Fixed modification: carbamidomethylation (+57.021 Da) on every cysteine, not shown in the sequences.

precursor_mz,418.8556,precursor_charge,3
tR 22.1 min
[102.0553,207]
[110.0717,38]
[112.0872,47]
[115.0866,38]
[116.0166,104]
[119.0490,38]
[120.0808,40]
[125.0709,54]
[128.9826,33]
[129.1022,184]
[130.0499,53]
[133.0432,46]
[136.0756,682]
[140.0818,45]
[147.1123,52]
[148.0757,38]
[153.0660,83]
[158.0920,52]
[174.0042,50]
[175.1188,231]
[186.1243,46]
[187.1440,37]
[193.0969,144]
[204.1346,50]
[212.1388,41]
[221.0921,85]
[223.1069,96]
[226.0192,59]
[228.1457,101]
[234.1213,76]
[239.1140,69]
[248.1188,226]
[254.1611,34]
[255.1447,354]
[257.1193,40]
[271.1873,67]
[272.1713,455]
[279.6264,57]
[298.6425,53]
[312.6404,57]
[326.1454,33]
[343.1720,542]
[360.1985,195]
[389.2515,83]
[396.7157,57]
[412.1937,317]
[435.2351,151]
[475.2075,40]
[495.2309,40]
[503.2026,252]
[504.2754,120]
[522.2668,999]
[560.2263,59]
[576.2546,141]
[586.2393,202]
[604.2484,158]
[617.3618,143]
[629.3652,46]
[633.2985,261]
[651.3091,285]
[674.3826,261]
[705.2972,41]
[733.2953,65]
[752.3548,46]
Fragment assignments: [(175.1188, "y1"), (272.1713, "y2"), (435.2351, "y3"), (522.2668, "y4"), (651.3091, "y5"), (752.3548, "y6"), (228.1457, "b2"), (343.1720, "b3"), (503.2026, "b4"), (604.2484, "b5"), (733.2953, "b6"), (158.0920, "y1-17"), (254.1611, "y2-18"), (255.1447, "y2-17"), (633.2985, "y5-18"), (326.1454, "b3-17"), (586.2393, "b5-18"), (475.2075, "a4"), (576.2546, "a5"), (705.2972, "a6"), (102.0553, "immonium E"), (112.0872, "immonium R-17"), (133.0432, "immonium C(cam)"), (136.0756, "immonium Y")]
Hits:
* RADCTESYPR [near certain]
PTMs: only the fixed ones
Monoisotopic mass: 1253.5459 Da
Matched intensity: 62%
Bonds covered: 8 of 9
Order not fixed by the main ion series: R1-A2

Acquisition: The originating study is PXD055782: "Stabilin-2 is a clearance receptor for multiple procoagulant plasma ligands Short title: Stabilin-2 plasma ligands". The sample material stems from Homo sapiens. Experimental condition: material: cultured cells incubated with human plasma; treatment: human plasma and biotin (TurboID proximity labeling); extract: streptavidin pull-down of biotinylated proteins. Protease: trypsin. Note that the data were acquired on Q Exactive with HCD fragmentation.